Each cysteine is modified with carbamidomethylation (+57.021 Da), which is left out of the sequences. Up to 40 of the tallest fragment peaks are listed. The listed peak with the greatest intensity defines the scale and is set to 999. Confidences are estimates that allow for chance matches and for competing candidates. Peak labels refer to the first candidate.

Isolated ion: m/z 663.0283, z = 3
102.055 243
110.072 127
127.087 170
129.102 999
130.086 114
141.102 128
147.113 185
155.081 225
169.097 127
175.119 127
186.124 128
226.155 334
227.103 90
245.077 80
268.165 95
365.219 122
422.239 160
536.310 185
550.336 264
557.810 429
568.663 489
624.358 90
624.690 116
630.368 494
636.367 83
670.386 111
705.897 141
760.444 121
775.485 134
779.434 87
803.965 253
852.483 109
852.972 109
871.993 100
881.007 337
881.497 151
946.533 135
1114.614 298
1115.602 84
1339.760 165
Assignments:
127.087: int GP-CO
129.102: y1-H2O+
130.086: y1-NH3+
147.113: y1+
155.081: int GP
169.097: b2-NH3+
186.124: b2+
226.155: int PK
268.165: int PVA
365.219: int PPVA
550.336: b6+
557.810: y9-H3PO4++
630.368: parent-H3PO4+++
670.386: y11-H3PO4++
705.897: y12-H3PO4++
760.444: y6-H3PO4+
775.485: b8+
803.965: y14-H3PO4++
852.483: y15-H3PO4++
871.993: b16-H3PO4++
881.007: y16-H3PO4++
946.533: y7-H3PO4+
1114.614: y9-H3PO4+
1339.760: y11-H3PO4+
Best hit: KGPPVAPKPAWFRQS[+79.9663]LK
Confidence: almost certain
Precursor mass error: +1.3 ppm
Explained intensity: 70%
Backbone bonds with an ion: 4 of 16
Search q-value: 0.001
Source protein: Pro-interleukin-16 (IL16, Q14005)
Precursor neutral mass: 1986.063 Da

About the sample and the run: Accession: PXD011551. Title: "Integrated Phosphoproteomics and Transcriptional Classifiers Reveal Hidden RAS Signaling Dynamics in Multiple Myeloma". The sample was sourced from Homo sapiens. Proteolysis was carried out with trypsin. MS instrument: Q Exactive Plus | fragmentation: HCD.